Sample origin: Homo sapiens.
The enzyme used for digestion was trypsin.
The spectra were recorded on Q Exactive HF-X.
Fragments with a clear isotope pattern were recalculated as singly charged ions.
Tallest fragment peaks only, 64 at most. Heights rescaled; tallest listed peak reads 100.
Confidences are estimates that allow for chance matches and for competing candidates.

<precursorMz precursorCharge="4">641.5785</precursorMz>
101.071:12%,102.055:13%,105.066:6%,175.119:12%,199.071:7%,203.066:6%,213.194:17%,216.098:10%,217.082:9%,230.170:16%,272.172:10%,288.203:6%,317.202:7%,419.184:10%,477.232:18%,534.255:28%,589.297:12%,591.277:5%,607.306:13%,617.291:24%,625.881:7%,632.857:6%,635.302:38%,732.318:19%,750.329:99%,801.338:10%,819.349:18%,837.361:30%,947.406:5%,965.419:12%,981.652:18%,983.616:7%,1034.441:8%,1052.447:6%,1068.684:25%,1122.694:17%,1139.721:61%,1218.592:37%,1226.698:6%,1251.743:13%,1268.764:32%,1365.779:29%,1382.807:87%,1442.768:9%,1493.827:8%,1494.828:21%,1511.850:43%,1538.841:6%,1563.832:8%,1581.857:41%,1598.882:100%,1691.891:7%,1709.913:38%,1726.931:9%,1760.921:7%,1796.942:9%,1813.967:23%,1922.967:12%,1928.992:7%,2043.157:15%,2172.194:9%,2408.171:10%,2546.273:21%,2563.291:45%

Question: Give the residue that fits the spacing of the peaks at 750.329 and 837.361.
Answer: Subtraction gives 87.032, which matches the residue mass of serine (S) (87.032).

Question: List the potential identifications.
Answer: [TMT6plex]-SC[Carbamidomethyl]GTDSQSENEASPVK[TMT6plex]RPR
Match probability: 99%

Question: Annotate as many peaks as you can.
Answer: 1598.882 y12+ | 750.329 b5+ | 1382.807 y10+ | 1139.721 y8+ | 2563.291 prec+ | 1511.850 y11+ | 1581.857 y12-NH3+ | 1709.913 y13-NH3+ | 635.302 b4+ | 1268.764 y9+ | 837.361 b6+ | 1365.779 y10-NH3+ | 534.255 b3+ | 1068.684 y7+ | 617.291 b4-H2O+ | 1813.967 y14+ | 1494.828 y11-NH3+ | 732.318 b5-H2O+ | 477.232 b2+ | 981.652 y6+ | 819.349 b6-H2O+ | 1122.694 y8-NH3+ | 230.170 intact tag | 607.306 a4+ | 102.055 immonium E | 1251.743 y9-NH3+ | 101.071 immonium Q | 175.119 y1+ | 965.419 b7+ | 216.098 internal-SQ | 272.172 y2+ | 1726.931 y13+ | 217.082 internal-TD | 1796.942 y14-NH3+ | 1034.441 b8-H2O+ | 1493.827 y11-H2O+ | 625.881 y9-H2O++ | 1928.992 y15+ | 199.071 internal-TD-H2O | 317.202 b1+ | 203.066 internal-DS | 1052.447 b8+ | 947.406 b7-H2O+

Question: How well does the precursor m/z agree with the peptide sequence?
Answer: Taking 641.5788 as the calculated m/z, the error equals -0.5 ppm.